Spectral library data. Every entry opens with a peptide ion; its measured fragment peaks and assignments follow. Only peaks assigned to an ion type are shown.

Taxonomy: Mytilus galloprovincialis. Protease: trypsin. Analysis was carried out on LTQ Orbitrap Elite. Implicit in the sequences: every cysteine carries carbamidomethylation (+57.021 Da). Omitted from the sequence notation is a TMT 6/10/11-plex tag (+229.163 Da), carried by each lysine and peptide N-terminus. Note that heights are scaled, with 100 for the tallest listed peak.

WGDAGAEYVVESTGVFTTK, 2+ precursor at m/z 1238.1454
136.076	11	Y immonium
230.170	100	tag ion
376.277	26	y1
388.254	10	a1
416.251	11	b1
477.323	8	y2
578.368	9	y3
588.297	42	b3
659.334	9	b4
716.354	9	b5
725.440	17	y4
759.397	17	a6
787.392	16	b6
888.435	12	a7
916.433	28	b7
1079.495	31	b8
1178.559	17	b9
1277.616	14	b10
How sure: almost certain

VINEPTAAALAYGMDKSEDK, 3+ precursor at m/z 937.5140
136.076	13	Y immonium
230.170	100	tag ion
270.145	7	int PTA
301.244	34	a1
329.238	43	b1
341.182	7	int PTAA
376.275	23	y1
414.329	13	a2
442.323	22	b2
556.366	34	b3
657.410	17	a4
685.410	41	b4
707.376	12	y4
954.543	7	b7
1025.578	13	b8
1096.616	6	b9
1601.809	14	y10
How sure: almost certain

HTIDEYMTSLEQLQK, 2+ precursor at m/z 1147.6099
230.170	100	tag ion
339.234	15	a1
367.229	24	b1
376.275	15	y1
408.138	5	int DEY
440.282	7	a2
468.276	17	b2
487.304	5	y2-NH3
504.334	12	y2
617.417	9	y3
696.387	38	b4
825.427	12	b5
874.515	4	y5
988.488	15	b6
1074.620	4	y7
1119.526	4	b7
1175.676	6	y8
1306.717	5	y9
How sure: almost certain